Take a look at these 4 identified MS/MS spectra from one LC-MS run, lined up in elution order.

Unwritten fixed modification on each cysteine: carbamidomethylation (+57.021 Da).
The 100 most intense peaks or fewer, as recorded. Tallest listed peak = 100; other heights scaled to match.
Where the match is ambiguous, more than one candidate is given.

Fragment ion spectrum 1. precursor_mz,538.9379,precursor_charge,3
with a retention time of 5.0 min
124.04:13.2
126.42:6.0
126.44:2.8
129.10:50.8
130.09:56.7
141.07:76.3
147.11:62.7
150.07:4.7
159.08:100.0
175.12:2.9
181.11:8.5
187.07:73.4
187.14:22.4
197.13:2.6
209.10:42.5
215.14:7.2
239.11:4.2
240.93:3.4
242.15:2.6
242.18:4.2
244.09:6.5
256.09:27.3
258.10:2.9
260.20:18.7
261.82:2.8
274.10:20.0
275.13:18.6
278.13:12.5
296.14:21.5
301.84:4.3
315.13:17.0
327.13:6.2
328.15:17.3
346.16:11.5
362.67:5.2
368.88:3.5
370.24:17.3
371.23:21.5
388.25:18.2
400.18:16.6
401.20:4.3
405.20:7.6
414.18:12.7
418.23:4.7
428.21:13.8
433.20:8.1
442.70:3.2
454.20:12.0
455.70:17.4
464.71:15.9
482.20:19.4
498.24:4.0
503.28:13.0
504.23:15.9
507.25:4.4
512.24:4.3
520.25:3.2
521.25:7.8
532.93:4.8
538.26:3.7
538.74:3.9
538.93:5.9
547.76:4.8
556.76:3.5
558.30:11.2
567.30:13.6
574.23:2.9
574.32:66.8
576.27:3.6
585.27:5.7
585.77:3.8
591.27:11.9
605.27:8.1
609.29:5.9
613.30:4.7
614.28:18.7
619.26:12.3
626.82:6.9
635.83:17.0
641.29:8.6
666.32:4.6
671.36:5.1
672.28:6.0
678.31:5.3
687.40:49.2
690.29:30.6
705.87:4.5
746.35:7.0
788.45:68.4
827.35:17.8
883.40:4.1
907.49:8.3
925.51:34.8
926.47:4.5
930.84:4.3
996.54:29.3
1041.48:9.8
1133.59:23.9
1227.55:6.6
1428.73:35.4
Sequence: GESAHHAHTIADQIK
Assignment confidence: 0.99
Theoretical neutral mass: 1613.7910 Da
Assigned peaks: {"159.08": "a2", "187.07": "b2", "788.45": "y7", "574.32": "y5", "147.11": "y1", "130.09": "y1-NH3", "129.10": "y1-H2O", "687.40": "y6", "209.10": "internal AH", "1428.73": "y13", "925.51": "y8", "690.29": "b7", "996.54": "y9", "256.09": "b3-H2O", "1133.59": "y10", "187.14": "internal TI-CO", "371.23": "y3-NH3", "296.14": "internal SAH", "274.10": "b3", "482.20": "b5", "614.28": "b12 2+", "260.20": "y2", "275.13": "internal HH", "388.25": "y3", "827.35": "b8", "455.70": "b9-H2O 2+", "370.24": "y3-H2O", "635.83": "y11 2+", "315.13": "internal ADQ", "464.71": "b9 2+", "428.21": "internal IADQ", "567.30": "y10 2+", "503.28": "y4", "414.18": "b8 2+", "278.13": "internal SAH-H2O", "619.26": "b6", "454.20": "a5", "591.27": "a6", "346.16": "internal AHH", "558.30": "y10-H2O 2+", "1041.48": "b10", "181.11": "internal AH-CO", "907.49": "y8-H2O", "433.20": "internal SAHH", "605.27": "b12-H2O 2+", "521.25": "b10 2+", "215.14": "internal TI", "626.82": "y11-H2O 2+", "1227.55": "b12", "244.09": "internal DQ", "327.13": "b4-H2O", "672.28": "b7-H2O", "538.93": "parent 3+", "678.31": "b13 2+", "671.36": "y12 2+", "547.76": "b11-H2O 2+", "532.93": "parent-H2O 3+", "705.87": "y13-H2O 2+", "401.20": "internal TIAD", "512.24": "b10-H2O 2+", "239.11": "internal HT", "242.18": "y2-H2O", "556.76": "b11 2+", "242.15": "internal QI", "197.13": "internal TI-H2O"}

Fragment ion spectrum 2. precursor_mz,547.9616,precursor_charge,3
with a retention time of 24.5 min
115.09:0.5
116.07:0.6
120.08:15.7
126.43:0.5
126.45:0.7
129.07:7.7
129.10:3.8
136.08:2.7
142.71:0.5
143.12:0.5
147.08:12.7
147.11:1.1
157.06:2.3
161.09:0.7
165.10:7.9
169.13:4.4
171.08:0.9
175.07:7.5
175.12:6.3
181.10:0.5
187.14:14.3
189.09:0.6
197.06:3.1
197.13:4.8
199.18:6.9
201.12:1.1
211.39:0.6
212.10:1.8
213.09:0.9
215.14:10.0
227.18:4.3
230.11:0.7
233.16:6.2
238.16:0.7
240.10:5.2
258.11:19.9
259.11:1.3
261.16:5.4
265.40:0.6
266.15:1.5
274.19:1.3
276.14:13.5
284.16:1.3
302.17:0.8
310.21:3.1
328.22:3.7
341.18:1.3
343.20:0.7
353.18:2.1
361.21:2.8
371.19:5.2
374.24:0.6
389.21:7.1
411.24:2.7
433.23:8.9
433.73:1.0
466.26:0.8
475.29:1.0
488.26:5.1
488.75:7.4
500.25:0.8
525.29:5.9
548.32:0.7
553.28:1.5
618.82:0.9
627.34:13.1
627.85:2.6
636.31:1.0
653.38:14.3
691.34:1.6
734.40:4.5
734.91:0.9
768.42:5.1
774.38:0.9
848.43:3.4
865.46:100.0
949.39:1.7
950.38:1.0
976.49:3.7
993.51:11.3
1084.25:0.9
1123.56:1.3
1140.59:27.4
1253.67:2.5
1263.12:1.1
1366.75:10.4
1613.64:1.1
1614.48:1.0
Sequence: SSTLIFQPDKNHVR
Assignment confidence: 0.99
Theoretical neutral mass: 1640.8635 Da
Assigned peaks: {"865.46": "y7", "1140.59": "y9", "258.11": "b3-H2O", "120.08": "F immonium", "653.38": "y5", "187.14": "internal TL-CO", "276.14": "internal FQ", "627.34": "y10 2+", "147.08": "a2", "993.51": "y8", "1366.75": "y11", "215.14": "internal TL", "433.23": "y7 2+", "175.07": "b2", "488.75": "y8-NH3 2+", "199.18": "internal LI-CO", "175.12": "y1", "233.16": "internal IF-CO", "525.29": "y4", "261.16": "internal IF", "371.19": "b4-H2O", "768.42": "y6", "488.26": "y8-H2O 2+", "197.13": "internal TL-H2O", "734.40": "y12 2+", "227.18": "internal LI", "328.22": "internal TLI", "976.49": "y8-NH3", "848.43": "y7-NH3", "310.21": "internal TLI-H2O", "411.24": "y3", "627.85": "y10 2+ isotope", "1253.67": "y10", "157.06": "b2-H2O", "259.11": "b3-H2O isotope", "341.18": "internal PDK", "1123.56": "y9-NH3", "284.16": "internal STL-H2O", "274.19": "y2", "475.29": "internal TLIF", "618.82": "y10-NH3 2+", "213.09": "internal PD", "171.08": "internal ST-H2O", "302.17": "internal STL", "161.09": "internal ST-CO", "189.09": "internal ST", "374.24": "internal LIF"}

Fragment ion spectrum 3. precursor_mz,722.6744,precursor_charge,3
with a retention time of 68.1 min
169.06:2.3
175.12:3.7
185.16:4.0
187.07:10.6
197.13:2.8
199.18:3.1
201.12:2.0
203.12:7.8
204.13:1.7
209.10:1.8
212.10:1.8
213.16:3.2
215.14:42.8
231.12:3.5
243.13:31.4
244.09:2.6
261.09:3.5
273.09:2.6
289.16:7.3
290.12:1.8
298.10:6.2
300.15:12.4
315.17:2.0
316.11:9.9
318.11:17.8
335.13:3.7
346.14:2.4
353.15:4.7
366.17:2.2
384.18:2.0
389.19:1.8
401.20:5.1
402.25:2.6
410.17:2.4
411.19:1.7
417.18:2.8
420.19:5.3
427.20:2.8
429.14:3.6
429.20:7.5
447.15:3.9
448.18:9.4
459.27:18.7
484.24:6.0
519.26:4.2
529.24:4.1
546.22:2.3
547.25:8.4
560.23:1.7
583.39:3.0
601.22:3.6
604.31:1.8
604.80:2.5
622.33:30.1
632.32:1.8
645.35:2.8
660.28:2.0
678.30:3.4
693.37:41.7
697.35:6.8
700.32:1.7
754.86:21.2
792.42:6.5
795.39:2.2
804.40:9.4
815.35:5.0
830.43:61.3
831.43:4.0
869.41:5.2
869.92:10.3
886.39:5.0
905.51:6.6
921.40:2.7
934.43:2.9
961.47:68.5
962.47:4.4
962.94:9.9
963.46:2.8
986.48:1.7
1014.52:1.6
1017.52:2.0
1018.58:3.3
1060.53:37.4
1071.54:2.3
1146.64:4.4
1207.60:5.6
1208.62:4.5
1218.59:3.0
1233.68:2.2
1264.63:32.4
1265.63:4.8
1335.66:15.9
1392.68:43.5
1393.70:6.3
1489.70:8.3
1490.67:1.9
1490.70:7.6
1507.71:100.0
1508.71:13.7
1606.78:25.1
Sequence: LEGEMVDGAGFVMHAYGLGGR
Assignment confidence: 0.99
Theoretical neutral mass: 2165.0034 Da
Assigned peaks: {"1507.71": "y15", "961.47": "y9", "830.43": "y8", "1392.68": "y14", "215.14": "a2", "693.37": "y7", "1060.53": "y10", "1264.63": "y12", "243.13": "b2", "622.33": "y6", "1606.78": "y16", "459.27": "y5", "318.11": "internal GEM", "1335.66": "y13", "1508.71": "y15 isotope", "300.15": "b3", "187.07": "internal EG", "869.92": "y17 2+ isotope", "316.11": "internal EGE", "1489.70": "y15-H2O", "203.12": "internal MV-CO", "1490.70": "y15-H2O isotope", "429.20": "b4", "289.16": "y3", "1393.70": "y14 isotope", "298.10": "internal EGE-H2O", "1207.60": "y11", "869.41": "y17 2+", "401.20": "a4", "1265.63": "y12 isotope", "962.47": "y9 isotope", "831.43": "y8 isotope", "447.15": "internal EGEM", "175.12": "y1", "231.12": "internal MV", "261.09": "internal EM", "417.18": "internal GEMV", "402.25": "y4", "244.09": "internal DGA", "604.80": "y11 2+ isotope", "346.14": "internal MVD", "169.06": "internal EG-H2O", "604.31": "y11 2+", "209.10": "internal HA", "560.23": "b5", "411.19": "b4-H2O"}

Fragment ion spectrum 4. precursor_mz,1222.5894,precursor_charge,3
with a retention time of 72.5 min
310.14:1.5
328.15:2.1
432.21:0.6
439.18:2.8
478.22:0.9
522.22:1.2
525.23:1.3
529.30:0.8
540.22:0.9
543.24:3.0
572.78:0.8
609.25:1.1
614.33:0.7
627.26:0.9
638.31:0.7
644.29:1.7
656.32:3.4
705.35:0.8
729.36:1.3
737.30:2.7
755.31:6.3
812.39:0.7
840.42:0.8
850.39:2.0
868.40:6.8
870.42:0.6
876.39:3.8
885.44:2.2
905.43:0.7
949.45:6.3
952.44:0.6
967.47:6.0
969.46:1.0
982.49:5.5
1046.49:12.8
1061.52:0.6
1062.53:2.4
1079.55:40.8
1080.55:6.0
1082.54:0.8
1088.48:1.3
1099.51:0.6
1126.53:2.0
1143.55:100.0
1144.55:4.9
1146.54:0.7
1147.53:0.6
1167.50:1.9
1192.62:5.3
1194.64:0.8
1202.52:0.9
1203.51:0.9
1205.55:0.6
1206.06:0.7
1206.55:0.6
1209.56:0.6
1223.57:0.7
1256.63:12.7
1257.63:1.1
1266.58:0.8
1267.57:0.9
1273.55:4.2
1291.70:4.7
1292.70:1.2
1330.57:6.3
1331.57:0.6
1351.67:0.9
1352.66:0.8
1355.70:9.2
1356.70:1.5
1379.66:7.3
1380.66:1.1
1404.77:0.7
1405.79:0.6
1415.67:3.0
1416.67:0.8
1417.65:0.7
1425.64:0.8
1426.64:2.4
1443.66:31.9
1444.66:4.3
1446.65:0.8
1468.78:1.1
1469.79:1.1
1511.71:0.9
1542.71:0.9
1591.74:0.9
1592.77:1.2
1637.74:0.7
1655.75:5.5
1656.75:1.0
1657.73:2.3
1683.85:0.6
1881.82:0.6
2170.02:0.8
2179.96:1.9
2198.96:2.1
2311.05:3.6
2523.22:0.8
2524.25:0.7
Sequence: LYSLHDM(ox)PDNAGIPDPETSQIVLPPPM(ox)NLSSER
Assignment confidence: 0.90
Theoretical neutral mass: 3664.7389 Da
Assigned peaks: {"1143.55": "y10", "1079.55": "y10-CH4SO", "1443.66": "b13", "1046.49": "y9", "1256.63": "y11", "1355.70": "y12", "1379.66": "b13-CH4SO", "1330.57": "b12", "949.45": "y8", "1080.55": "y10-CH4SO isotope", "982.49": "y9-CH4SO", "1655.75": "b15", "1144.55": "y10 isotope", "1291.70": "y12-CH4SO", "1444.66": "b13 isotope", "1273.55": "b11", "876.39": "b7", "2311.05": "b21", "656.32": "internal PETSQI", "1415.67": "a13", "543.24": "internal PETSQ", "439.18": "internal PDPE", "1426.64": "b13-NH3", "885.44": "y8-CH4SO", "328.15": "internal PET", "1126.53": "y10-NH3", "2179.96": "b20-H2O", "310.14": "internal PDP", "1356.70": "y12 isotope", "729.36": "b6", "1088.48": "b9", "1292.70": "y12-CH4SO isotope", "1257.63": "y11 isotope", "1468.78": "y13", "1380.66": "b13-CH4SO isotope", "1656.75": "b15 isotope", "1202.52": "b10", "1591.74": "b15-CH4SO", "627.26": "internal PDPETS", "1267.57": "b12-CH4SO isotope", "478.22": "y4", "1266.58": "b12-CH4SO", "1416.67": "a13 isotope", "1425.64": "b13-H2O", "2523.22": "b23", "705.35": "y6", "614.33": "b5", "812.39": "b7-CH4SO", "1637.74": "b15-H2O", "1209.56": "b11-CH4SO", "1881.82": "b17", "1331.57": "b12 isotope"}

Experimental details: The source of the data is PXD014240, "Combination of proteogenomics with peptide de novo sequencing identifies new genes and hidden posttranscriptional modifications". The sample was taken from Sordaria macrospora. Sample conditions: strain: R19027 (wild type); genotype: wild type; genome: PRJNA391581; material: mycelium; time: 7 days; medium: BMM liquid medium; method: trypsin digestion, pH 8. Peptides were produced with trypsin as the protease.